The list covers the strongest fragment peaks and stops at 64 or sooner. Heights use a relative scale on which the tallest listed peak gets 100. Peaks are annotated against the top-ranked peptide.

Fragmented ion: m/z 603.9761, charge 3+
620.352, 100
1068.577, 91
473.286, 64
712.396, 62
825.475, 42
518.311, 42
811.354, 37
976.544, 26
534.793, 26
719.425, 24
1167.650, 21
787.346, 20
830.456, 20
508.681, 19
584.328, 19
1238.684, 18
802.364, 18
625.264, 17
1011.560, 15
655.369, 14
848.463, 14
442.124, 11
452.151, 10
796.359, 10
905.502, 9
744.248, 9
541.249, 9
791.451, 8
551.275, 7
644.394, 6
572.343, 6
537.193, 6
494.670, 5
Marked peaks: 518.311 -> y4, 655.369 -> y5, 712.396 -> y6, 825.475 -> y7, 1011.560 -> y8, 1068.577 -> y9, 534.793 -> y9^2, 1167.650 -> y10, 584.328 -> y10^2, 1238.684 -> y11, 442.124 -> b5-NH3, 625.264 -> b7-H2O
Call: DNGDGIAVGWLGHPVFR, probability 0.99
PTMs: none; Mass error: +5.9 ppm; Matched intensity: 47%; Bonds covered: 8 of 16; Protein match: Photosystem II CP47 reaction center protein (psbB, P56777); Precursor neutral mass: 1808.906 Da; Order not shown by the fragments: D1-I6, P14-R17

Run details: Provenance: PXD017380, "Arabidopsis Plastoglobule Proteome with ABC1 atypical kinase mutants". The origin of the sample is Arabidopsis thaliana. Digestion of the proteins employed trypsin. Instrument | Q Exactive.